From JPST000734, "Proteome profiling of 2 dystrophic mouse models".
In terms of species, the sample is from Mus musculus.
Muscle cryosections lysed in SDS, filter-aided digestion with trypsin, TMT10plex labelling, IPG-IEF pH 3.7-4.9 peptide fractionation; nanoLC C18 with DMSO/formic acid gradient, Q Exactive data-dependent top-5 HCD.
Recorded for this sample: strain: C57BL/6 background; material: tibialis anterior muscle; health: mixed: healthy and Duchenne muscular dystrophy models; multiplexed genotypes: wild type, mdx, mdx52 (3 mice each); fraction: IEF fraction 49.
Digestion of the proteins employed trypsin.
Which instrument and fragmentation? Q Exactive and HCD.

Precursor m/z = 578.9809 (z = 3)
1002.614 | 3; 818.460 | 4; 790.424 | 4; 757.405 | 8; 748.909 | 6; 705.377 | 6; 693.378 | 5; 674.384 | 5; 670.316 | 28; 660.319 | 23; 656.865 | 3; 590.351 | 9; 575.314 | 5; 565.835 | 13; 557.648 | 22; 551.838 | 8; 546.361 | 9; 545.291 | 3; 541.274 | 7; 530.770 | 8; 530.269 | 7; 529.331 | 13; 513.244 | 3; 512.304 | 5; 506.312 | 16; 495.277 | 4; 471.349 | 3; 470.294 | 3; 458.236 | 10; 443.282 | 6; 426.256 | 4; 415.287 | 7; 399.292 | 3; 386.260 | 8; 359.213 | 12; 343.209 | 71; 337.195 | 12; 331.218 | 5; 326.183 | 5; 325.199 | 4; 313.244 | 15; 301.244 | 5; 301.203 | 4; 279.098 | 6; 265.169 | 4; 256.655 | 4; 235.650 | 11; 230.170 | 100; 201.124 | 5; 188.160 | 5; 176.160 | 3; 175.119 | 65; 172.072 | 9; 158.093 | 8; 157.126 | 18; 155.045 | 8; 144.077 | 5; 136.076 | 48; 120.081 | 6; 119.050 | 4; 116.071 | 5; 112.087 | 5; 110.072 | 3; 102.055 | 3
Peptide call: [TMT6plex]-EWDLK[TMT6plex]PM[Oxidation]ADR
Match probability: 0.98
Lower-ranked matches: none close
PTMs: a TMT 6/10/11-plex tag on the N-terminus, a TMT 6/10/11-plex tag on K5 and oxidation on M7; Molecular formula: C71[13C]8H125N17[15N]2O22S; Calculated monoisotopic mass: 1733.9176 Da; Matched intensity: 37%; Bond coverage: 5 of 9; Source protein: Delta-1-pyrroline-5-carboxylate dehydrogenase, mitochondrial (Aldh4a1, Q8CHT0); Protein positions: 114-123; Species: Mus musculus; Neutral mass: 1733.921 Da; Order not fixed by the main ion series: L4-K5, P6-D9
Fragment assignments: Imm-E (102.06) | Imm-R-NH3 (112.09) | y1-NH3 (158.09) | y1 (175.12) | cleaved tag (230.17) | a1 (331.22) | b1 (359.21) | y5-CH4SO (541.27) | b2 (545.29) | prec-CH4SO^3 (557.65) | b5^2 (565.84) | b3 (660.32)